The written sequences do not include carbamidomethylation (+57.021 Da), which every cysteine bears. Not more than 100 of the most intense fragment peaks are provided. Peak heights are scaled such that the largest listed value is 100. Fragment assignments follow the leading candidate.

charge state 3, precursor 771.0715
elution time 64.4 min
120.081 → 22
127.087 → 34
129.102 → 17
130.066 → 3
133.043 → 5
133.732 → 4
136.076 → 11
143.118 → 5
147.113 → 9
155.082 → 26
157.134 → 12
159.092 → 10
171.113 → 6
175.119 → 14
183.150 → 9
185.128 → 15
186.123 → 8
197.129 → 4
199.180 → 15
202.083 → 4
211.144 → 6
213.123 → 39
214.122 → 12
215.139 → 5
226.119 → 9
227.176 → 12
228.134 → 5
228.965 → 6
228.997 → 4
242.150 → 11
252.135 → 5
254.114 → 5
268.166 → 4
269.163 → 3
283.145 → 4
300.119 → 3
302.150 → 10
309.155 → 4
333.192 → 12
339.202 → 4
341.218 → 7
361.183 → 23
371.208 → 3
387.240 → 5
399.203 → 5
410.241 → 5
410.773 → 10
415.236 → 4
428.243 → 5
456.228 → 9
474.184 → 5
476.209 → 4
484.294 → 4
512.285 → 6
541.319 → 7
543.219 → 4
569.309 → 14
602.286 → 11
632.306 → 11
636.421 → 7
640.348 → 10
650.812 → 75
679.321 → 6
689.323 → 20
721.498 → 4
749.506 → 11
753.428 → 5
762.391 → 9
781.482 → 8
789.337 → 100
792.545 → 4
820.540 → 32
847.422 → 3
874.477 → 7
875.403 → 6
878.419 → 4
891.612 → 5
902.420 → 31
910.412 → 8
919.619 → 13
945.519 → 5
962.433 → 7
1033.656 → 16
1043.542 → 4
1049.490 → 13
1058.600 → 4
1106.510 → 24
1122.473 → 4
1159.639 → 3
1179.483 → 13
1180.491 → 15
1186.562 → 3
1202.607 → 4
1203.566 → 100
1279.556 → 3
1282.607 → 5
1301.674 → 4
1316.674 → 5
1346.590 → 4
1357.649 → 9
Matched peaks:
129.102  a_2
133.043  Imm-C(cam)
147.113  y_1
159.092  Imm-W
333.192  y_2
410.773  b_8(2+)
632.306  y_5
636.421  b_6
689.323  y_6
749.506  b_7
792.545  a_8
820.540  b_8
875.403  y_7
891.612  a_9
919.619  b_9
962.433  y_8
1033.656  b_10
1122.473  y_9
1179.483  y_10
1180.491  y_10+i
Putative peptide: VGIRPIIAVNVGCSWGPSDWK
ID confidence: secure
Mods: only the fixed ones | Formula: C105H163N29O28S | Calculated mass: 2310.1943 Da | Explained intensity: 20% | Bond coverage: 13 of 20 | Neutral mass: 2310.193 Da | Order taken from the database: V1-I6, P17-D19

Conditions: Experimental condition: organism: Metallosphaera javensis; material: whole cells; treatment: none (host monoculture). The protein sample was treated with trypsin for digestion. The fragmentation method was HCD, and the measurements were made on Orbitrap Exploris 480.